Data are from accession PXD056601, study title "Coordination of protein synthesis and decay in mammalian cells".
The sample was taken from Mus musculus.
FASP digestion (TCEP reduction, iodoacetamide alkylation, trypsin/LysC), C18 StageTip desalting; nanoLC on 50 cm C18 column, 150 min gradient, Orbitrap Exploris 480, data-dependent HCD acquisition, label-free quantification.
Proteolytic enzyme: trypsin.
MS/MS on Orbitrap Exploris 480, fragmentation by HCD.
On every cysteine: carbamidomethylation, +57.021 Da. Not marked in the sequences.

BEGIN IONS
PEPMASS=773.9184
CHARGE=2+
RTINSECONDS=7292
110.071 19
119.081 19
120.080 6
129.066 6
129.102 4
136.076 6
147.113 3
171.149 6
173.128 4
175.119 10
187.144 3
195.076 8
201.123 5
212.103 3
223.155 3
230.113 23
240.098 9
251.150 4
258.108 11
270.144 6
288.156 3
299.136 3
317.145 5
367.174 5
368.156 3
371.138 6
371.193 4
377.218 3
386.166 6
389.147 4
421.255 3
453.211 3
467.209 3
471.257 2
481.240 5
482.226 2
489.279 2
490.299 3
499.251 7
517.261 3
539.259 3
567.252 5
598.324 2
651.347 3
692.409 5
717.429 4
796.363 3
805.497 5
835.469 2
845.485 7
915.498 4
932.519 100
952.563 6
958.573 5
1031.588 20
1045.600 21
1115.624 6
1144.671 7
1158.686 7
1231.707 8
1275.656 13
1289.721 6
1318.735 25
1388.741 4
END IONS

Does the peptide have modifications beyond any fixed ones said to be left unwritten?
No.

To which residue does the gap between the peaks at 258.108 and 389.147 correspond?
A gap of 131.039 fits methionine (M), residue mass 131.040.

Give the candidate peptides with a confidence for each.
EQMISLQNLLTTR (99%)

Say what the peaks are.
a2 = 230.113, y9 = 1045.600, b2 = 258.108, y1 = 175.119, b2-H2O = 240.098, y10 = 1158.686, y7 = 845.485, b3-H2O = 371.138, y11 = 1289.721, y8 = 958.573, b3 = 389.147, y6 = 717.429, y3 = 377.218, y4 = 490.299
Apparently also in the isolation window: TQHLSNDHICYFLYQILR, charge 3, m/z 774.39; its peaks: b3 = 367.174, y5 = 692.409, b7 = 796.363, y6 = 805.497, y7 = 952.563, y8 = 1115.624, y9 = 1275.656, y10 = 1388.741